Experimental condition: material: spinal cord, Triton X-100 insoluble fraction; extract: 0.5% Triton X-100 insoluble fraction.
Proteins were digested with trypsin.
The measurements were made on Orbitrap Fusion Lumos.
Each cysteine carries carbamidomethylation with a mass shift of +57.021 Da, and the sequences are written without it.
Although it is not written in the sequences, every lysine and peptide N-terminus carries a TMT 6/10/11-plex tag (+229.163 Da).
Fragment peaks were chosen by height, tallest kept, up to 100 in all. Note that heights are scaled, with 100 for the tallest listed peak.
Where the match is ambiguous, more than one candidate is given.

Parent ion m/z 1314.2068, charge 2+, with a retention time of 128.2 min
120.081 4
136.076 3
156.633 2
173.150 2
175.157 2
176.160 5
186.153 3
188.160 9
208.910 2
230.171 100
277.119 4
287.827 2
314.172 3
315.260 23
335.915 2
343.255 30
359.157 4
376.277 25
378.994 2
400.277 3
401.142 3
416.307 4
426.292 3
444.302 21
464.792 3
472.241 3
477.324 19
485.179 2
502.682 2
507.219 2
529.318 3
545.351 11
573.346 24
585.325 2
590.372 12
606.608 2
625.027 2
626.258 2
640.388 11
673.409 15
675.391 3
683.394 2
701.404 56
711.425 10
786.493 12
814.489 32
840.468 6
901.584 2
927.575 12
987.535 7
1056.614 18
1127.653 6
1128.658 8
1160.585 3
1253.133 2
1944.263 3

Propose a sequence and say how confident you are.
- ITEQLIEAINNGDFEAYTK, probability 99%

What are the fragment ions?
y1 +K = 376.277; y2 +T = 477.324; y3 +Y = 640.388; y4 +A = 711.425; y5 +E = 840.468; y6 +F = 987.535; b1 +I = 343.255; b2 +T = 444.302; b3 +E = 573.346; b4 +Q = 701.404; b5 +L = 814.489; b6 +I = 927.575; b7 +E = 1056.614; b8 +A = 1127.653; b2-H2O = 426.292; b4-H2O = 683.394; a1 = 315.260; a2 = 416.307; a3 = 545.351; a4 = 673.409; a5 = 786.493; int FE = 277.119; int IEA = 314.172; int TEQ = 359.157; int NNGD = 401.142; int TEQL = 472.241; imm. F = 120.081; imm. Y = 136.076; intact tag = 230.171; b8 iso1 = 1128.658

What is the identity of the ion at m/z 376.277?
The peak at m/z 376.277 is the ion y1, which here means the last residue (K), charge 1+.

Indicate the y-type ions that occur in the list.
y1, y2, y3, y4, y5 and y6.